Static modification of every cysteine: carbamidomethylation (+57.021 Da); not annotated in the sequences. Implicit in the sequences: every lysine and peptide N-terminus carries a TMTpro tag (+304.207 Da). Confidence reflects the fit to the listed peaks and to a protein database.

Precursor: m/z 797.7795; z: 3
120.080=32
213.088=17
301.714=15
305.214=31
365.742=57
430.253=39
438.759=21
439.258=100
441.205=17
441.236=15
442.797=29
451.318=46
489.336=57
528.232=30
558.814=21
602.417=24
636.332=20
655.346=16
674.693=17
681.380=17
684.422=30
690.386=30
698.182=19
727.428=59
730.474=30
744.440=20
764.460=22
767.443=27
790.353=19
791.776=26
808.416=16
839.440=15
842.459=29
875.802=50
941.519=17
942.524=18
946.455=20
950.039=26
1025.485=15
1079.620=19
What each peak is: y1 (451.32) | y3 (727.43) | y4 (842.46) | y5 (941.52) | b2 (489.34) | b3 (602.42) | b4 (730.47) | parent-18^3+ (791.78) | imm F (120.08) | whole tag (305.21) | y5 iso1 (942.52)
Peptide: ALLQM[+15.9949]VQQFAVDFEK (prob. 99%)
Precursor error: +0.1 ppm
Share of listed intensity explained: 33%
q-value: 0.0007
Measured neutral mass: 2390.317 Da
Order taken from the database: A1-L2, M5-A10, F13-E14

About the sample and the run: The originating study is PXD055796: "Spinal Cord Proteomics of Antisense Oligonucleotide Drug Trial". The sample derives from Homo sapiens. The sample: run type: fraction series; material: spinal cord tissue; extract: high-pH reversed-phase peptide fraction; fraction: 23. Digestion of the proteins employed trypsin. MS/MS on Orbitrap Astral, fragmentation by HCD.